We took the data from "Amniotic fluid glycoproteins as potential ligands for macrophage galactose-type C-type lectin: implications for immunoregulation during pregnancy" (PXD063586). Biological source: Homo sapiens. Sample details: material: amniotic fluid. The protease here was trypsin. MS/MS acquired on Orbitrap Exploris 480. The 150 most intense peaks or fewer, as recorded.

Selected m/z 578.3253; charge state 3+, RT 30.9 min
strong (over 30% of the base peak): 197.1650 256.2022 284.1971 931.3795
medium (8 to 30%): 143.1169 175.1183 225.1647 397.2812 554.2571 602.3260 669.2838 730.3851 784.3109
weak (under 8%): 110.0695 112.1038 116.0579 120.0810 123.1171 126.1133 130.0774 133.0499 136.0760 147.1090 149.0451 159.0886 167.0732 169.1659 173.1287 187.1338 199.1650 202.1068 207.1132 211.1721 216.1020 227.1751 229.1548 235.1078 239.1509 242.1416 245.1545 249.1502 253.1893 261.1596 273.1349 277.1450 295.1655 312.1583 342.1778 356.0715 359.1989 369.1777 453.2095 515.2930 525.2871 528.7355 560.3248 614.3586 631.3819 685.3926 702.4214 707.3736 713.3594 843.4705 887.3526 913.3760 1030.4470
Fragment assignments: y1 +R = 175.1183; y5 = 515.2930; y6 +S = 602.3260; y7 +Q = 730.3851; y8 +L = 843.4705; b2 +(+57.02)-LL = 284.1971; b3 +I = 397.2812; b5 +YA = 631.3819; b6 +A = 702.4214; y3-NH3 = 342.1778; y7-NH3 = 713.3594; a1 = 143.1169; a2 = 256.2022; immonium Y = 136.0760
Top hit: (+57.02)-LLIYAASTLQSGVPSR
Confidence in the match: 0.70